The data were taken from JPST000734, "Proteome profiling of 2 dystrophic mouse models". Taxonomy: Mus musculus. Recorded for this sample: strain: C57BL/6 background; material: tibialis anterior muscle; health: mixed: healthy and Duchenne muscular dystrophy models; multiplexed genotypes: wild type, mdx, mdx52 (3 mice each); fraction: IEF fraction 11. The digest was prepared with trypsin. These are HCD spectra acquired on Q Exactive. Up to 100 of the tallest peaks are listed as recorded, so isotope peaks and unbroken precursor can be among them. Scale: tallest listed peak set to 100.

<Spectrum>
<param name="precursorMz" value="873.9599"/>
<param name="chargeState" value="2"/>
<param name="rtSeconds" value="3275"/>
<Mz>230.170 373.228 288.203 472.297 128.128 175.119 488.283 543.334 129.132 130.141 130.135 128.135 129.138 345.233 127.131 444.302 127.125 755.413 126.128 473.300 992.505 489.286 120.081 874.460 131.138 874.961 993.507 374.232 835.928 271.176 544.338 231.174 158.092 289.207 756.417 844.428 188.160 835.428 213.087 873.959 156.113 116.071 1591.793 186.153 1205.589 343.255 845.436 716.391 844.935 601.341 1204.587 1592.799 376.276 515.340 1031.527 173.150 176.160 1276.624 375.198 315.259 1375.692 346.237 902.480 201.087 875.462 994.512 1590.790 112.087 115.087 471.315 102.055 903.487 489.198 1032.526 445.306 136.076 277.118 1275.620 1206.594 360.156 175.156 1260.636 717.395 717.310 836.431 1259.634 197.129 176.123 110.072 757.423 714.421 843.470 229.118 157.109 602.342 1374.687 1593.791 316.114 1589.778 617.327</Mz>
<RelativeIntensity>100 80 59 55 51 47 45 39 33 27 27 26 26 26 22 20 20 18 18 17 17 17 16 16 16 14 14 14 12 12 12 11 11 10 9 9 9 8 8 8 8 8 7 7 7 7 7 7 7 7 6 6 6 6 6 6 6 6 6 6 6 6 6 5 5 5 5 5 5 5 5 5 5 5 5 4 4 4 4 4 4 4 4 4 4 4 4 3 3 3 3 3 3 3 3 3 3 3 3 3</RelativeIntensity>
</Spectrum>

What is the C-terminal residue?
Arginine, symbol R.

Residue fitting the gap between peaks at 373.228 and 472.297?
The distance between the peaks is 99.069, which fits the residue mass of valine (V), 99.068.

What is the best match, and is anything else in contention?
* [TMT6plex]-E[Methyl]VAPDFELDAELR (confidence 90%)

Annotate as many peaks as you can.
230.170 [intact tag] | 373.228 [b1] | 288.203 [y2] | 472.297 [b2] | 128.128 [reporter ion] | 175.119 [y1] | 488.283 [y4] | 543.334 [b3] | 129.132 [reporter ion] | 130.141 [reporter ion] | 130.135 [reporter ion] | 128.135 [reporter ion] | 129.138 [reporter ion] | 345.233 [a1] | 127.131 [reporter ion] | 444.302 [a2] | 127.125 [reporter ion] | 755.413 [b5] | 126.128 [reporter ion] | 473.300 [b2 isotope] | 992.505 [y8] | 489.286 [y4 isotope] | 120.081 [immonium F] | 874.460 [precursor(2+) isotope] | 131.138 [reporter ion] | 874.961 [precursor(2+) 2nd isotope] | 993.507 [y8 isotope] | 374.232 [b1 isotope] | 271.176 [y2-NH3] | 544.338 [b3 isotope] | 231.174 [intact tag isotope] | 158.092 [y1-NH3] | 289.207 [y2 isotope] | 756.417 [b5 isotope] | 213.087 [internal-PD] | 873.959 [precursor(2+)] | 1205.589 [y10 isotope] | 716.391 [y6] | 1204.587 [y10] | 515.340 [a3] | 1031.527 [b7] | 1276.624 [y11 isotope] | 346.237 [a1 isotope] | 902.480 [b6] | 201.087 [internal-AE] | 875.462 [precursor(2+) 3rd isotope] | 994.512 [y8 2nd isotope] | 112.087 [immonium R-NH3] | 102.055 [immonium E] | 903.487 [b6 isotope] | 489.198 [internal-PDFE] | 1032.526 [b7 isotope] | 445.306 [a2 isotope] | 277.118 [internal-FE] | 1275.620 [y11] | 1206.594 [y10 2nd isotope] | 360.156 [internal-PDF] | 1260.636 [b9 isotope] | 717.395 [y6 isotope] | 717.310 [internal-PDFELD] | 1259.634 [b9] | 176.123 [y1 isotope] | 757.423 [b5 2nd isotope] | 229.118 [internal-LD] | 157.109 [y1-H2O] | 1374.687 [y12] | 316.114 [internal-DAE]

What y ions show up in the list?
y1, y2, y4, y6, y8, y10, y11 and y12.

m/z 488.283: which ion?
Ion y4 is the peak at m/z 488.283: the last 4 residues (AELR), charge 1+.

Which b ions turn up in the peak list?
b1, b2, b3, b5, b6, b7 and b9.